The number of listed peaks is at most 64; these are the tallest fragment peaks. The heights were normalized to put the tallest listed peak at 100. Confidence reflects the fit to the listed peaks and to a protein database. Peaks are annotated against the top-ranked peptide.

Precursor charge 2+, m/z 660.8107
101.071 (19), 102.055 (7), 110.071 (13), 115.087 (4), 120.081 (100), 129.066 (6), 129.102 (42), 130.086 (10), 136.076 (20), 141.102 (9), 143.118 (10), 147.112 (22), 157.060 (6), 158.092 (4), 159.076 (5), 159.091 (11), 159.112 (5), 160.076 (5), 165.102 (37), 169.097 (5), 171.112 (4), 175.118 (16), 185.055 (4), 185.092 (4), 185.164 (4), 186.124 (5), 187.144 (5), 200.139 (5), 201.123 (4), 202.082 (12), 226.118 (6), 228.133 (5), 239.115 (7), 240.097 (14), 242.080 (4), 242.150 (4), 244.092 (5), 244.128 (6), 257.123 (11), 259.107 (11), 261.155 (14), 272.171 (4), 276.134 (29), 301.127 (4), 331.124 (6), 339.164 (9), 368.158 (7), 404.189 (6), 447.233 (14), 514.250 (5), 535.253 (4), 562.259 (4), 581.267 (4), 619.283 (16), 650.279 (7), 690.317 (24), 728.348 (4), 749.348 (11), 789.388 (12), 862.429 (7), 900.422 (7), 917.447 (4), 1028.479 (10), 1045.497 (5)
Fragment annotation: y1 = 147.112; y4 = 535.253; y5 = 650.279; y6 = 749.348; y7 = 862.429; b2 = 202.082; b3 = 331.124; y1-H2O = 129.102; y1-NH3 = 130.086; b2-NH3 = 185.055; immonium Q = 101.071; immonium E = 102.055
First choice: SNEQLVDDC(cam)IK
Posterior probability: 90%
Chemical formula: C53H89N15O22S | Matched intensity: 22% | Bonds covered: 7 of 10 | Protein match: Zeta-carotene desaturase, chloroplastic/chromoplastic (ZDS, B7FPC4) | Position in protein: 474-484 | Order not shown by the fragments: S1-N2, D8-I10

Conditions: This one is from Phaeodactylum tricornutum. The sample: material: cells. The peptides result from digestion with trypsin. Instrument = Q Exactive Plus.